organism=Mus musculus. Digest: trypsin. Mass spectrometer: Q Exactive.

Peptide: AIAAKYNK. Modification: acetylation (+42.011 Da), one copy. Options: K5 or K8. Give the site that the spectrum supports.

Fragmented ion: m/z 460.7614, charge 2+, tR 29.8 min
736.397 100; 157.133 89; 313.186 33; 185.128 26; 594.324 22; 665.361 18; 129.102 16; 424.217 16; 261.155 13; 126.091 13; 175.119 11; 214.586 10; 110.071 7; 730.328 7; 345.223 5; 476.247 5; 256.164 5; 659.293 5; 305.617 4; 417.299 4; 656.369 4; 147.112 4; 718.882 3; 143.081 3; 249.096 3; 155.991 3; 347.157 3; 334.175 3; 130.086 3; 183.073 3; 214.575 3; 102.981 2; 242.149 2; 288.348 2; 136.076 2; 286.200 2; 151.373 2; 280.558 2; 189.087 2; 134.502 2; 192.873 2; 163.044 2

The assignment to K5 agrees with y1 at 147.112, y2 at 261.155 and y3 at 424.217, while the assignment to K8 does not. The location is K5: AIAAK(ac)YNK.

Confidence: 99%
Annotation: 147.112 y1; 261.155 y2; 424.217 y3; 594.324 y4; 665.361 y5; 736.397 y6; 185.128 b2; 256.164 b3; 129.102 y1-H2O; 130.086 y1-NH3; 157.133 a2; 143.081 internal AA; 242.149 internal AK(ac); 313.186 internal AAK(ac); 334.175 internal K(ac)Y; 476.247 internal AAK(ac)Y; 126.091 imm K(ac)-NH3; 136.076 imm Y